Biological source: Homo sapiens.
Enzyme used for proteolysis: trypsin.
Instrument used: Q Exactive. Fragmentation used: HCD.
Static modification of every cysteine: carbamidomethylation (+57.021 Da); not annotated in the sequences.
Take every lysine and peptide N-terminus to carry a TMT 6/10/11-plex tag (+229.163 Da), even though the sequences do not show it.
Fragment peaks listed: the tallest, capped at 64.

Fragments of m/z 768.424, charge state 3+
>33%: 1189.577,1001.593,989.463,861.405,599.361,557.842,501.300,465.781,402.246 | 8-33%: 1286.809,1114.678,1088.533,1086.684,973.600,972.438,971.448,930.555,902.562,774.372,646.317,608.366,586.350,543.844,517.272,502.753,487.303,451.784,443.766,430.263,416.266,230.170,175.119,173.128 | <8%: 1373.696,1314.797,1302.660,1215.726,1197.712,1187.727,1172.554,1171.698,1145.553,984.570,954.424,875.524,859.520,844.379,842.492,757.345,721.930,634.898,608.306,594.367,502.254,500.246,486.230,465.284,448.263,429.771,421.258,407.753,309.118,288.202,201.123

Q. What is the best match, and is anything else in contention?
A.
1. RTLTGTAALTVQSQEDNLR, confident, 99%

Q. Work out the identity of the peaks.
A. internal TV-28 at 173.13, y1 at 175.12, internal TV at 201.12, intact tag at 230.17, y2 at 288.20, y3 at 402.25, b6-18^2 at 421.26, b6^2 at 430.26, b7^2 at 465.78, y8-18^2 at 486.23, y4-17 at 500.25, b8^2 at 501.30, y4 at 517.27, b9^2 at 557.84, b10-18^2 at 599.36, b10^2 at 608.37, y5 at 646.32, b12^2 at 721.93, y6-17 at 757.35, y6 at 774.37, b6-17 at 842.49, y7-17 at 844.38, b6 at 859.52, y7 at 861.41, a7 at 902.56, b7 at 930.56, y8-18 at 971.45, y8-17 at 972.44, a8 at 973.60, b8-17 at 984.57, y8 at 989.46, b8 at 1001.59, a9 at 1086.68, y9 at 1088.53, b9 at 1114.68, y10-17 at 1172.55, a10 at 1187.73, y10 at 1189.58, b10-18 at 1197.71, b10 at 1215.73, y11 at 1302.66, b11 at 1314.80, y12 at 1373.70